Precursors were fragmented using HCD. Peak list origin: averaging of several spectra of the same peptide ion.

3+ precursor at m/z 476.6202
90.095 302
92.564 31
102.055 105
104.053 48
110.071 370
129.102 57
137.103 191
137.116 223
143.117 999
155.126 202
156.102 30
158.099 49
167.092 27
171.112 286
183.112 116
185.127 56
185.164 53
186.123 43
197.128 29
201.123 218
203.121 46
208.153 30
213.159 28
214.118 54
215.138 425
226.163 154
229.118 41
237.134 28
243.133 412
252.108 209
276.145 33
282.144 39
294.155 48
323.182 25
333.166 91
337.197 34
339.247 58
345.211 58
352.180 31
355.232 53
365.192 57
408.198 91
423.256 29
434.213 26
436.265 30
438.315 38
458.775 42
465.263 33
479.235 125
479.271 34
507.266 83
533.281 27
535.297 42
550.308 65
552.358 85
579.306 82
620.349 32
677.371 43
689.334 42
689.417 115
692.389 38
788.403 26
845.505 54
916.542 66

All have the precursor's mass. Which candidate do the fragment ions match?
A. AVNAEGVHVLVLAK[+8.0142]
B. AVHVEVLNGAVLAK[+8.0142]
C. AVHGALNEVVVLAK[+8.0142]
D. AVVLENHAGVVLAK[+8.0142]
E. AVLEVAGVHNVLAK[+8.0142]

E, that is, AVLEVAGVHNVLAK[+8.0142].

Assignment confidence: 0.99
Peak annotations:
102.055	immonium E
110.071	immonium H
137.116	y1-H2O
143.117	a2
155.126	y1
171.112	b2
208.153	y2-H2O
226.163	y2
294.155	int(GVH)
339.247	y3
345.211	y6++
365.192	int(AGVH)
408.198	int(GVHN)
423.256	y8++
438.315	y4
458.775	y9++
552.358	y5
689.417	y6
845.505	y8
916.542	y9